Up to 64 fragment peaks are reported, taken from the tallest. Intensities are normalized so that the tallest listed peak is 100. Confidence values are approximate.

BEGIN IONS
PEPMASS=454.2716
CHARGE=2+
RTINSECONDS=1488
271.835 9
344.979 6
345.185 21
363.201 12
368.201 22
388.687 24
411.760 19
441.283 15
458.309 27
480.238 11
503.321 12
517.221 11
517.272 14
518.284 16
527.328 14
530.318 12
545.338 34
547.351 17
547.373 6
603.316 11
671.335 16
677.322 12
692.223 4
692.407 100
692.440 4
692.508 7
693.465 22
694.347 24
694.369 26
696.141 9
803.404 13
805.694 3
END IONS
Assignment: SKFSGIIR (0.90)
PTMs: none; From protein: Protein involved in gliding motility SprD (SAMN05444388_108159, A0A1M5RII7); Position in protein: 220-227; Taxon: Flavobacterium johnsoniae; Measured neutral mass: 906.529 Da
Identified fragments:
- 458.309: y4
- 545.338: y5 +S
- 692.407: y6 +F
- 363.201: b3 +SKF
- 441.283: y4-NH3
- 527.328: y5-H2O
- 603.316: b6-NH3

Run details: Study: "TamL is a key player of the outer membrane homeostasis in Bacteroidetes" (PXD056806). Organism: Flavobacterium johnsoniae. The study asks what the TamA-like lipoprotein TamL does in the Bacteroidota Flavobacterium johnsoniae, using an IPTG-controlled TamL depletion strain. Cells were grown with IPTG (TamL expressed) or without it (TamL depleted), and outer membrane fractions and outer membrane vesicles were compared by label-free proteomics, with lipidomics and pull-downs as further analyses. Experimental condition: medium: CYE medium. The peptides result from digestion with trypsin. MS instrument: timsTOF Pro.